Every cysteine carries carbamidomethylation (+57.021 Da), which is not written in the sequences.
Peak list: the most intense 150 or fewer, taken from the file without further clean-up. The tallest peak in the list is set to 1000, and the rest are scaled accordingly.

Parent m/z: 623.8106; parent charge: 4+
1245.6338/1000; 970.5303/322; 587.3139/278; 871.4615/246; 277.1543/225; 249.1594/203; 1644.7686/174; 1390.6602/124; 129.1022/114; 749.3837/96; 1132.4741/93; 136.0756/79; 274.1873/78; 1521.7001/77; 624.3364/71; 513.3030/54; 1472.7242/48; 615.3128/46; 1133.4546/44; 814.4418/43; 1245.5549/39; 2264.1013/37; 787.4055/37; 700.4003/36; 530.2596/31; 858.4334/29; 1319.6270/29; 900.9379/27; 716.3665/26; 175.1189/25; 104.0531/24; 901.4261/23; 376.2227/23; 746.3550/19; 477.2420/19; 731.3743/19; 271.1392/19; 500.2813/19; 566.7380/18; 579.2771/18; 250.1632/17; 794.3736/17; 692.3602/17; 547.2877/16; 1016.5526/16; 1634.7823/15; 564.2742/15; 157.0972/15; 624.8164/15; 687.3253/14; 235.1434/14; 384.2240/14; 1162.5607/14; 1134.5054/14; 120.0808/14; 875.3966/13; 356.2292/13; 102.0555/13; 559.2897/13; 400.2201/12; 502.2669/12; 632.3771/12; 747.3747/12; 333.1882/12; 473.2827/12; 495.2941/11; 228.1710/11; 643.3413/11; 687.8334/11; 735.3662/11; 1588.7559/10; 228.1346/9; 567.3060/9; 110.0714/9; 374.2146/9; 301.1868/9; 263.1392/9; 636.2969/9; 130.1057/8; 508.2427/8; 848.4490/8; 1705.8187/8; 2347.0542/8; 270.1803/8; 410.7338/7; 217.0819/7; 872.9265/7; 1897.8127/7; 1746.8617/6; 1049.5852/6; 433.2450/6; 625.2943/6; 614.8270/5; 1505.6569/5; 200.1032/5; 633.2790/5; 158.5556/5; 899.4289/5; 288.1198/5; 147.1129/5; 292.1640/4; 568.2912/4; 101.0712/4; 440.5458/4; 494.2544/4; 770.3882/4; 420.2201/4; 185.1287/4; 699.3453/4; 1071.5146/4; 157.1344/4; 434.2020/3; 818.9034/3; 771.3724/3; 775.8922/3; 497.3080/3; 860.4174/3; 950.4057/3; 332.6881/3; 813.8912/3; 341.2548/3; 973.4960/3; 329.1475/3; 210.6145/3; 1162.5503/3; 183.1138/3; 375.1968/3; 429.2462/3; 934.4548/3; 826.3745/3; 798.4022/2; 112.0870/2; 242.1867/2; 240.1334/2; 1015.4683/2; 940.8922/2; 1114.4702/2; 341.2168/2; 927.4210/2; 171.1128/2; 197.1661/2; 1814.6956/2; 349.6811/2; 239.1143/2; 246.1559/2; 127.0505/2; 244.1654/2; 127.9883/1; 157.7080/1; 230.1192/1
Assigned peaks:
- 101.0712: Q immonium
- 102.0555: E immonium
- 104.0531: M immonium
- 129.1022: y(1)-H2O
- 130.1057: y(1)-H2O isotope
- 136.0756: Y immonium
- 147.1129: y(1)
- 244.1654: y(2)
- 292.1640: b(2)
- 301.1868: y(3)
- 375.1968: b(7)^2
- 429.2462: y(4)
- 500.2813: y(5)
- 508.2427: b(4)
- 566.7380: y(10)^2
- 579.2771: b(5)
- 615.3128: y(6)
- 687.3253: y(12)^2
- 687.8334: y(12)^2 isotope
- 692.3602: b(6)
- 731.3743: b(7)-H2O
- 746.3550: y(7)
- 749.3837: b(7)
- 794.3736: y(14)^2
- 813.8912: y(15)-H2O^2
- 848.4490: b(8)
- 875.3966: y(8)
- 900.9379: y(17)^2
- 1114.4702: y(10)-H2O
- 1132.4741: y(10)
- 1245.5549: y(11)
- 1472.7242: y(13)
- 1644.7686: y(15)
- 1746.8617: b(16)
Best hit: YKSEALGVGDVKLPCEMDAQGPK - high, 99%
Chemical formula: C107H174N28O36S2 | Calculated mass: 2491.2087 Da | Mass error: +1.8 ppm | Matched intensity: 21% | Cleavages seen: 19 of 22 | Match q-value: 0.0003 | From protein: Testin (TES, Q9UGI8) | Position in protein: 182-204 | Protein's organism: Homo sapiens | Observed mass: 2491.213 Da

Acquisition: This sample is of Homo sapiens origin. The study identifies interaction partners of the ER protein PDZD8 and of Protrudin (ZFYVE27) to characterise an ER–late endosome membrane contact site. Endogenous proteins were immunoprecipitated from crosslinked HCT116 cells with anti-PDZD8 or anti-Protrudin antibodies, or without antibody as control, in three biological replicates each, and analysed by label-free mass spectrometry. DSP-crosslinked HCT116 lysates; antibody pull-down on protein G magnetic beads, on-column trypsin digestion, C18 StageTips; 50 cm PepMap column, 140 min gradient, Q Exactive Plus, data-dependent top-10 HCD; MaxQuant/Andromeda peak lists. Experimental condition: strain: HCT116; material: cells; treatment: DSP crosslinking; extract: immunoprecipitation, on-bead tryptic digest. The protease used was trypsin. These spectra were measured on Q Exactive Plus. Fragment m/z values are singly charged equivalents where a charge could be assigned, and as recorded otherwise.